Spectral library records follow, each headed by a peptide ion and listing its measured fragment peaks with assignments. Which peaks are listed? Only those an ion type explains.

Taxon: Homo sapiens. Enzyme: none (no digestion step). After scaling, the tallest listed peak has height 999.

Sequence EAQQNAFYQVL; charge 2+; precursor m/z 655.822
132.102	149 [y(1)]
136.076	999 [imm. Y]
231.170	324 [y(2)]
257.125	52 [QQ internal]
292.129	495 [YQ internal]
311.137	182 [b(3)-18]
328.161	63 [AQQ internal]
333.155	68 [NAF internal]
341.218	77 [y(3)-18]
391.198	53 [YQV internal]
439.198	196 [b(4)-18]
457.203	54 [b(4)]
553.238	106 [b(5)-18]
554.224	68 [b(5)-17]
571.248	62 [b(5)]
624.275	439 [b(6)-18]
642.285	437 [b(6)]
771.342	168 [b(7)-18]
772.330	367 [b(7)-17]
789.354	705 [b(7)]
935.393	134 [b(8)-17]
952.420	207 [b(8)]
1063.454	107 [b(9)-17]
1080.472	142 [b(9)]
Reliability: near certain

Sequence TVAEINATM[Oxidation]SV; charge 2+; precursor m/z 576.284
173.129	999 [a(2)]
187.109	82 [y(2)-18]
201.087	94 [AE internal]
201.124	469 [b(2)]
205.119	175 [y(2)]
235.074	72 [M[Oxidation]S internal]
249.091	92 [TM[Oxidation] internal]
272.161	97 [b(3)]
334.142	122 [y(3)-18]
352.153	93 [y(3)]
383.195	43 [b(4)-18]
401.203	161 [b(4)]
435.189	74 [y(4)-18]
453.202	104 [y(4)]
506.231	47 [y(5)-18]
620.268	70 [y(6)-18]
638.287	58 [y(6)]
Reliability: near certain

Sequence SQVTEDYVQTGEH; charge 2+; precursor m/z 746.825
156.076	98 [y(1)]
199.071	68 [b(2)-17]
216.098	999 [b(2)]
315.166	135 [b(3)]
342.141	89 [y(3)]
443.190	235 [y(4)]
553.240	67 [y(5)-18]
554.223	139 [y(5)-17]
571.248	111 [y(5)]
670.318	116 [y(6)]
833.379	151 [y(7)]
948.404	170 [y(8)]
1077.459	285 [y(9)]
1178.499	631 [y(10)]
1277.561	431 [y(11)]
Reliability: near certain